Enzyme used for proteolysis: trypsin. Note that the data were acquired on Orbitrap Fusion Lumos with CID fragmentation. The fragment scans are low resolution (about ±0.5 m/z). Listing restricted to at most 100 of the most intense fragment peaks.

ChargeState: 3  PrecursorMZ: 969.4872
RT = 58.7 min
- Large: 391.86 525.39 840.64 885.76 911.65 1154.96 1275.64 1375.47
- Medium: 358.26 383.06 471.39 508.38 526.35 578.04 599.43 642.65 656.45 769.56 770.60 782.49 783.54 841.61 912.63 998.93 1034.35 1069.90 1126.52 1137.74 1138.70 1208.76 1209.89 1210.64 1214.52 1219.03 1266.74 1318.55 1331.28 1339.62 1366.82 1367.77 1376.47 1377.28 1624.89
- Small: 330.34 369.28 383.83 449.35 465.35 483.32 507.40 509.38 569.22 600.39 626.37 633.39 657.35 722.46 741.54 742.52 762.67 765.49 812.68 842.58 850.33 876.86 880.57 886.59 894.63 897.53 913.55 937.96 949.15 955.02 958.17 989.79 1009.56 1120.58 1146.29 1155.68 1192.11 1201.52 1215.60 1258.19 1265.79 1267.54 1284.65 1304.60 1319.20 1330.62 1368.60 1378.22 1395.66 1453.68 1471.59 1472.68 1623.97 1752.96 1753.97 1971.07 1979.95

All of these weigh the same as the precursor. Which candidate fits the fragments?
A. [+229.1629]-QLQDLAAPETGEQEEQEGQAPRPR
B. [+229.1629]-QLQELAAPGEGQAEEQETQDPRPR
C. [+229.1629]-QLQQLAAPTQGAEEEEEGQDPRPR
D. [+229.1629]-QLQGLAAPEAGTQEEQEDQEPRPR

It is D, [+229.1629]-QLQGLAAPEAGTQEEQEDQEPRPR.

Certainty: near certain
What each peak is:
330.34 → a1
358.26 → b1
391.86 → y6++
449.35 → y7++
471.39 → b2
507.40 → y4-H2O
508.38 → y4-NH3
509.38 → y4-NH3 iso1
525.39 → y4
526.35 → y4 iso1
578.04 → y9++
599.43 → b3
600.39 → b3 iso1
642.65 → y10++
656.45 → b4
657.35 → b4 iso1
741.54 → a5
765.49 → y6-NH3
769.56 → b5
770.60 → b5 iso1
782.49 → y6
783.54 → y6 iso1
840.64 → b6
841.61 → b6 iso1
880.57 → y7-NH3
885.76 → y15++
894.63 → b7-NH3
897.53 → y7
911.65 → b7
912.63 → b7 iso1
998.93 → y17++
1009.56 → y8-NH3
1034.35 → y18++
1069.90 → y19++
1126.52 → y20++
1137.74 → b9
1138.70 → b9 iso1
1154.96 → y21++
1208.76 → b10
1209.89 → y22-H2O++
1219.03 → y22++
1265.79 → b11
1318.55 → b22++
1366.82 → b12 or b23++
1395.66 → y11-NH3
1623.97 → b14
1752.96 → b15
1753.97 → b15 iso1